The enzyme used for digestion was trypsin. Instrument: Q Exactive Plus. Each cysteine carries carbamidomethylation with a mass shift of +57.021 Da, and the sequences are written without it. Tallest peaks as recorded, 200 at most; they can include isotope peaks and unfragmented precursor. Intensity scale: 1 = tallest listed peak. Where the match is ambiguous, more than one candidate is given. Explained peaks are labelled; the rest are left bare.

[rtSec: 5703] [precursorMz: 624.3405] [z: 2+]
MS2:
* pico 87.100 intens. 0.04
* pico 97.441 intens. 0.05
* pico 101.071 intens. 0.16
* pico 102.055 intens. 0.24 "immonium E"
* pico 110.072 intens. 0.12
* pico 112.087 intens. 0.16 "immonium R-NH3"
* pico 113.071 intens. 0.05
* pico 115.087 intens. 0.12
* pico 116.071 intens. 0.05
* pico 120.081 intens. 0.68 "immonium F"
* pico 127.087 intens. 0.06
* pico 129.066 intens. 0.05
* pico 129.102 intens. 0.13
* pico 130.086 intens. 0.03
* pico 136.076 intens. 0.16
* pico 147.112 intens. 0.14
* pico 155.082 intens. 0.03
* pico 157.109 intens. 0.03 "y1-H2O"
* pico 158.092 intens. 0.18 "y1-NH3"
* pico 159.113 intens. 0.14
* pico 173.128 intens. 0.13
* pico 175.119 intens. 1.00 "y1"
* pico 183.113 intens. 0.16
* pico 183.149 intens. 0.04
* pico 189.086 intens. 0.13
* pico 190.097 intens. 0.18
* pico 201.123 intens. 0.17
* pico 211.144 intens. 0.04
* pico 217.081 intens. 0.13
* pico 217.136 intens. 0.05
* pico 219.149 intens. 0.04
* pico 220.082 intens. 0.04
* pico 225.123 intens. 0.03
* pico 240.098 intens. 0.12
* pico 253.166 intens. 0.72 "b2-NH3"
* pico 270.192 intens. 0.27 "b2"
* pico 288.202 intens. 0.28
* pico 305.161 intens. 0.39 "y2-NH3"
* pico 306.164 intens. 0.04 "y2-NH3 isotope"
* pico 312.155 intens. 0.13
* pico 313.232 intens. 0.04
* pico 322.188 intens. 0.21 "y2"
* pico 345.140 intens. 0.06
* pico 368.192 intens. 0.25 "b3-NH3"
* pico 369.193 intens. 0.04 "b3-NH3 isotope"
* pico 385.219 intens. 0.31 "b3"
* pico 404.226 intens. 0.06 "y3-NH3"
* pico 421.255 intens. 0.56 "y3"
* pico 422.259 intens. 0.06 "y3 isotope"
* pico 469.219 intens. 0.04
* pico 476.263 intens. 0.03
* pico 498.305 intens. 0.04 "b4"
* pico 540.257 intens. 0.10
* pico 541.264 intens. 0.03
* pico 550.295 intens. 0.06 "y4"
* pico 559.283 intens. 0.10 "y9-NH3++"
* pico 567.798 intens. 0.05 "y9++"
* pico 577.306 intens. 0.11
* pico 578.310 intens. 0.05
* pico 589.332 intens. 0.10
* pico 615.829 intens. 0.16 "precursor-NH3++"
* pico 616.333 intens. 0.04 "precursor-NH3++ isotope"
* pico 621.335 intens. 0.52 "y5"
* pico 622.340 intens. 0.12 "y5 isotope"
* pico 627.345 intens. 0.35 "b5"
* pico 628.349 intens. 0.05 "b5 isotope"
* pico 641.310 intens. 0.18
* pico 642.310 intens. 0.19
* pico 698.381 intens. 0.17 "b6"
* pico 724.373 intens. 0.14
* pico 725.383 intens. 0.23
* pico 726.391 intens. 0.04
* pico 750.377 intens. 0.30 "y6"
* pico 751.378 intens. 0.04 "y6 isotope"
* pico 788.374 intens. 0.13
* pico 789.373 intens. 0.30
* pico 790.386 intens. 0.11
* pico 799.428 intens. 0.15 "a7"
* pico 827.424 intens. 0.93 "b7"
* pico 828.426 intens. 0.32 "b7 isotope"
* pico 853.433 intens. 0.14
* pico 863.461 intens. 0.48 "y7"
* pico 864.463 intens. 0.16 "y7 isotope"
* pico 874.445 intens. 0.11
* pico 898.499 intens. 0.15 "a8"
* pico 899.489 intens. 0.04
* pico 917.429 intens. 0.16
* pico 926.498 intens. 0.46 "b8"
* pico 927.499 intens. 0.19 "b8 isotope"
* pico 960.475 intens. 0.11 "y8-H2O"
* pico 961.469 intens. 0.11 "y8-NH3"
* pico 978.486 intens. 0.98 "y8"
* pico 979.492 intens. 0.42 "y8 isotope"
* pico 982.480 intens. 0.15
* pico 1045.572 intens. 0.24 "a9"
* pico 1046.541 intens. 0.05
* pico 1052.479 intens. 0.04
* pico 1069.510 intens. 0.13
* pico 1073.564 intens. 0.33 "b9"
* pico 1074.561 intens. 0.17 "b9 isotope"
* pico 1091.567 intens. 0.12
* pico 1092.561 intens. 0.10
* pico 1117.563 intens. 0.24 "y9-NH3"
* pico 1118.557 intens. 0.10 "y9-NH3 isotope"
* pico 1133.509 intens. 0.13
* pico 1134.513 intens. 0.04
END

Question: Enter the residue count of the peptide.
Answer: 10 residues.

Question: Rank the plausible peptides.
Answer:
  IRDLEAEVFR [99%]

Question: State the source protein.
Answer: Neurabin-1 (Ppp1r9a, H3BJD6), residues 811 to 820.

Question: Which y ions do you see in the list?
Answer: y1, y2, y3, y4, y5, y6, y7, y8 and y9.

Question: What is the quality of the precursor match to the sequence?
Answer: The calculated m/z is 624.3408, so the error is -0.4 ppm.

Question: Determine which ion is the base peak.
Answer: mz=175.119; ion=y1; description=the last residue (R), charge 1+